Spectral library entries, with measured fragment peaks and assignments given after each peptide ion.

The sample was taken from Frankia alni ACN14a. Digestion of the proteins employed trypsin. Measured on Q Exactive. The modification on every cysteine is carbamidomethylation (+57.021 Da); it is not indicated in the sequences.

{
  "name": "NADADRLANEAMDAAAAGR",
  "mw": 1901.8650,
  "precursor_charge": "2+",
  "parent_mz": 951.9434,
  "mz_array": [157.108, 158.092, 175.119, 186.087, 187.144, 197.129, 214.119, 215.114, 215.139, 232.140, 237.851, 238.054, 286.150, 301.114, 303.178, 335.148, 350.214, 357.188, 374.215, 445.252, 516.289, 535.753, 571.262, 587.224, 631.316, 643.281, 645.960, 694.298, 700.335, 708.854, 729.816, 756.366, 762.362, 765.358, 792.886, 793.365, 801.886, 810.371, 827.399, 833.390, 850.885, 851.403, 859.389, 878.546, 879.532, 901.416, 923.445, 930.931, 934.430, 941.447, 942.940, 943.427, 962.437, 1040.520, 1059.444, 1070.497, 1076.469, 1077.490, 1087.477, 1114.521, 1141.524, 1146.496, 1147.524, 1175.610, 1226.588, 1260.601, 1261.584, 1272.571, 1370.568, 1387.590, 1447.585, 1458.616, 1514.677, 1529.660, 1585.754, 1600.705, 1672.751, 1728.756, 1747.783],
  "intensity_array": [2, 8, 16, 5, 2, 2, 2, 3, 2, 3, 2, 4, 7, 2, 3, 2, 2, 2, 5, 6, 97, 2, 2, 2, 3, 8, 2, 7, 3, 80, 6, 3, 3, 2, 2, 2, 91, 2, 5, 23, 2, 2, 10, 11, 2, 3, 2, 5, 6, 5, 21, 100, 3, 2, 3, 10, 10, 3, 7, 2, 5, 10, 16, 6, 2, 13, 8, 3, 3, 68, 3, 5, 2, 3, 2, 5, 2, 7, 2],
  "label": ["y1-H2O", "a2", "y1", "b2", "", "", "int AAA", "y2-NH3", "", "y2", "", "", "y3-NH3", "b3", "y3", "", "", "y4-NH3", "y4", "y5", "y6", "b10^2", "b11^2", "", "y7", "b6", "", "b13^2", "y14-NH3^2", "y14^2", "b14^2", "b7", "y8", "", "y16-H2O^2", "y16-NH3^2", "y16^2", "b8-NH3", "b8", "y9", "y17-NH3^2", "", "y17^2", "", "", "", "b9-H2O", "", "", "b9", "prec-H2O^2", "prec-NH3^2", "y10", "", "y11-NH3", "b10", "y11", "", "", "", "b11", "", "y12", "", "", "y13", "", "b12", "b13-NH3", "b13", "", "b14", "", "b15", "y16-NH3", "b16", "", "b18", ""]
}
Chance of being right: 99%

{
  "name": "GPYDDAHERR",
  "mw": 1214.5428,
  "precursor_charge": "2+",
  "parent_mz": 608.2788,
  "mz_array": [112.087, 113.071, 127.087, 136.076, 149.045, 152.130, 155.082, 157.107, 167.056, 175.119, 215.302, 221.084, 225.043, 226.043, 239.094, 282.952, 299.061, 300.134, 313.211, 314.193, 318.144, 326.168, 331.220, 334.683, 376.152, 383.682, 392.197, 433.171, 441.195, 443.236, 449.708, 450.865, 494.892, 548.200, 571.254, 578.262, 580.287, 587.271, 590.759, 591.255, 599.273, 599.768, 651.330, 668.361, 756.297, 766.355, 857.330, 881.387, 885.330, 886.345, 1041.438, 1042.422, 1044.453, 1059.459],
  "intensity_array": [11, 3, 34, 12, 4, 4, 41, 3, 16, 57, 11, 13, 27, 10, 34, 24, 11, 8, 4, 4, 4, 3, 30, 100, 5, 9, 84, 5, 4, 4, 4, 14, 9, 9, 5, 8, 10, 4, 10, 10, 25, 61, 4, 21, 9, 9, 3, 11, 18, 5, 11, 4, 12, 13],
  "label": ["imm R-NH3", "", "a2", "imm Y", "", "", "b2", "y1-H2O", "", "y1", "", "", "", "", "", "", "", "b3-H2O", "y2-H2O", "y2-NH3", "b3", "y5-NH3^2", "y2", "y5^2", "int PYD", "y6-NH3^2", "y6^2", "b4", "y7-NH3^2", "y3-NH3", "y7^2", "", "", "b5", "y9-NH3^2", "", "y4-NH3", "", "", "", "prec-H2O^2", "prec-NH3^2", "y5-NH3", "y5", "b7", "y6-NH3", "", "y7-NH3", "b8", "", "b9", "", "y8-NH3", ""]
}
Chance of being right: 99%

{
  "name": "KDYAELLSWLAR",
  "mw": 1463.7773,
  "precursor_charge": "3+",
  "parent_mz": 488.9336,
  "mz_array": [101.072, 102.056, 110.072, 115.050, 120.081, 129.102, 130.065, 130.086, 131.082, 132.081, 136.076, 143.118, 147.113, 157.134, 158.093, 159.077, 159.091, 167.056, 170.060, 171.113, 175.119, 183.149, 185.128, 185.165, 187.088, 187.108, 197.129, 199.180, 201.124, 213.160, 215.138, 226.118, 227.176, 229.130, 229.153, 233.165, 235.107, 235.658, 243.134, 244.130, 244.166, 246.124, 246.156, 249.090, 261.160, 264.650, 274.119, 284.196, 291.165, 302.956, 314.173, 342.213, 357.214, 359.240, 376.186, 377.194, 387.205, 400.986, 404.251, 418.994, 423.236, 429.196, 461.249, 470.309, 471.320, 477.232, 478.231, 479.174, 482.726, 494.273, 496.719, 539.268, 545.319, 563.258, 571.312, 580.276, 581.302, 583.395, 587.354, 589.263, 601.402, 607.273, 613.852, 614.353, 632.352, 642.338, 654.431, 675.329, 692.360, 702.346, 712.393, 716.429, 720.356, 727.421, 745.433, 751.443, 752.433, 833.440, 863.499, 864.513],
  "intensity_array": [9, 8, 4, 6, 51, 18, 22, 3, 7, 6, 24, 12, 6, 4, 8, 5, 27, 3, 3, 10, 61, 3, 6, 12, 5, 6, 7, 4, 8, 3, 3, 4, 4, 3, 4, 24, 6, 13, 6, 9, 3, 12, 20, 3, 9, 11, 18, 7, 6, 8, 4, 7, 7, 45, 6, 8, 3, 7, 7, 29, 8, 3, 3, 54, 11, 3, 7, 3, 3, 3, 3, 3, 40, 11, 4, 10, 15, 12, 3, 4, 8, 35, 8, 12, 100, 4, 15, 4, 9, 7, 6, 27, 48, 7, 13, 7, 4, 7, 9, 7],
  "label": ["", "imm E", "", "", "", "", "", "", "", "", "imm Y", "", "", "int LA-CO", "y1-NH3", "", "imm W", "", "", "", "y1", "", "int LA", "", "", "", "", "int LL-CO", "int LS", "", "int EL-CO", "b2-H2O", "int LL", "y2-NH3", "", "", "int YA", "", "int EL", "b2", "", "int SW-CO", "y2", "", "", "y4-NH3^2", "int SW", "", "", "", "int AEL", "y3-NH3", "", "y3", "", "", "int LSW", "", "", "", "", "", "", "", "", "int YAEL", "b4", "int DYAE", "", "", "", "", "y4", "", "", "", "", "", "", "b5-H2O", "", "b5", "", "", "y5", "", "", "", "a6", "b6-H2O", "", "", "b6", "y6-H2O", "y6", "", "", "b7", "", ""]
}
Chance of being right: 99%

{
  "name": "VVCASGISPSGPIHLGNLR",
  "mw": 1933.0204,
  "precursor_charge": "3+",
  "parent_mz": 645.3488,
  "mz_array": [133.043, 136.076, 141.066, 143.118, 154.050, 157.097, 159.076, 169.134, 171.076, 171.113, 171.149, 173.093, 173.129, 175.119, 183.149, 185.092, 189.087, 197.128, 199.144, 201.123, 204.080, 207.114, 215.139, 217.082, 232.075, 235.107, 240.135, 243.134, 258.145, 260.107, 268.166, 301.097, 319.104, 327.166, 331.144, 339.204, 345.180, 355.207, 358.117, 359.175, 363.199, 364.156, 376.132, 415.162, 433.172, 439.182, 451.182, 459.267, 460.276, 461.219, 488.788, 492.241, 509.287, 514.274, 523.297, 532.310, 552.259, 571.822, 572.352, 575.274, 580.240, 580.831, 582.270, 593.290, 615.338, 624.347, 665.348, 683.849, 686.321, 692.358, 709.408, 709.900, 723.371, 732.378, 752.914, 788.436, 799.406, 832.417, 839.427, 843.439, 859.941, 867.421, 868.449, 908.453, 912.490, 919.544, 926.458, 970.414, 972.415, 976.568, 1015.573, 1016.567, 1017.571, 1055.509, 1063.603, 1064.591, 1073.526, 1160.654, 1247.688, 1366.702],
  "intensity_array": [37, 9, 6, 10, 10, 6, 5, 8, 12, 10, 69, 6, 23, 30, 6, 9, 56, 5, 30, 8, 34, 12, 25, 87, 31, 19, 6, 18, 12, 6, 11, 6, 13, 7, 6, 6, 8, 10, 7, 21, 16, 23, 8, 6, 17, 9, 9, 23, 8, 9, 20, 17, 9, 12, 7, 12, 11, 6, 25, 5, 6, 82, 9, 95, 7, 78, 6, 7, 22, 88, 45, 10, 5, 87, 32, 12, 17, 6, 64, 10, 5, 7, 14, 8, 17, 26, 100, 6, 5, 19, 5, 12, 14, 5, 22, 9, 66, 72, 39, 11],
  "label": ["imm C(cam)", "", "", "", "", "", "", "", "", "", "a2", "", "", "y1", "", "", "", "", "b2", "", "", "", "", "", "", "", "int SGI-H2O", "", "int SGI", "", "int GPI", "", "", "", "int VCA", "", "int SGIS", "y6^2", "", "b3", "", "", "int CASG", "", "", "", "", "y4", "y8^2", "", "y9^2", "", "", "", "y10-H2O^2", "y10^2", "", "y11-H2O^2", "y5", "", "", "y11^2", "", "", "y12-H2O^2", "y12^2", "", "", "", "", "y6", "", "", "", "y15^2", "y16^2", "", "", "", "", "y17-NH3^2", "", "y17^2", "", "", "y8", "", "", "", "y9", "", "", "", "", "y10", "", "", "y11", "y12", ""]
}
Chance of being right: 99%